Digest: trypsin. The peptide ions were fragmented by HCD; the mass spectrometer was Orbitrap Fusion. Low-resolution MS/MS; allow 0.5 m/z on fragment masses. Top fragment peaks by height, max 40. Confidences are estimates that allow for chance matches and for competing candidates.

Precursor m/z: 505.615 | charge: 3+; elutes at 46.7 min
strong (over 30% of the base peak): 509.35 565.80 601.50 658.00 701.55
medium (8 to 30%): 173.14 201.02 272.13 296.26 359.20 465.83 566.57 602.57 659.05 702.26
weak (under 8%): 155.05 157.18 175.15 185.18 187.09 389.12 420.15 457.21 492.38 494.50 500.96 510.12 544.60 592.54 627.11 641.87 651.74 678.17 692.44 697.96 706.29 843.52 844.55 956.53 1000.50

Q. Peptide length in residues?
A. The peptide is 14 residues long.

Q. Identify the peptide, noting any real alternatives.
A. LSLALSNGREDLAR
Confidence in the match: 99%

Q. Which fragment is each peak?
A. y1 at 175.15 | y3 at 359.20 | y8 2+ at 465.83 | y9 2+ at 509.35 | y10 2+ at 565.80 | y11 2+ at 601.50 | y12 2+ at 658.00 | y13 2+ at 701.55 | b2 at 201.02 | y9-NH3 at 1000.50 | y13-H2O 2+ at 692.44 | b3-H2O at 296.26 | a2 at 173.14

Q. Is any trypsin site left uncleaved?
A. Missed after R9; count 1.

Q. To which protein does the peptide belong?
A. PspA/IM30 family protein (KEC54_03655, A0AAX3WIU4), residues 243 to 256; number of other genes with the same peptide: 2.

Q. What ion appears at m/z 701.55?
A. Ion: y13 2+. m/z: 701.55. Corresponds to the last 13 residues (SLALSNGREDLAR), charge 2+.

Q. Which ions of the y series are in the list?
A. y1, y3, y8, y9, y10, y11, y12 and y13.